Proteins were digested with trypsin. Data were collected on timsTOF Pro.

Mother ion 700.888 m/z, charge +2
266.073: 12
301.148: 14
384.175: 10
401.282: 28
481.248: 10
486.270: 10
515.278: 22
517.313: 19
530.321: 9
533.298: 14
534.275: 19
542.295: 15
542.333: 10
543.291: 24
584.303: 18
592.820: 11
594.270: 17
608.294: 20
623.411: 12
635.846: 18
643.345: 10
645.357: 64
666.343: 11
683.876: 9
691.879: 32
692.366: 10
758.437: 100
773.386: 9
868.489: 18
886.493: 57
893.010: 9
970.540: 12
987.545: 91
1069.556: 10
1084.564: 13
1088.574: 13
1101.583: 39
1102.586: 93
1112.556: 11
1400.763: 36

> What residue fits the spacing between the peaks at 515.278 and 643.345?
Here the gap is 128.067, a match for glutamine (Q) with its residue mass of 128.059.

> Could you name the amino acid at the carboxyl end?
Residue: arginine (R).

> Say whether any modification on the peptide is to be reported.
The answer is no.

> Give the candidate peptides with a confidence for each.
LSVNTQLEDLLR
Assignment confidence: confident

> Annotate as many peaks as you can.
301.15: int(SVN), 401.28: y3, 515.28: b5, 542.30: y9-H2O++, 635.85: y11-NH3++, 643.35: b6, 645.36: y5, 691.88: prec-H2O++, 692.37: prec-NH3++, 758.44: y6, 868.49: y7-H2O, 886.49: y7, 987.55: y8, 1084.56: y9-NH3, 1101.58: y9, 1400.76: prec

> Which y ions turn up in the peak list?
y3, y5, y6, y7, y8 and y9.

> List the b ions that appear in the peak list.
b5 and b6.

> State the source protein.
Serpin peptidase inhibitor, clade G (C1 inhibitor), member 1 (A0A8C1RXI9, Cyprinus carpio), residues 511 to 522; it is shared, with other genes numbering 3.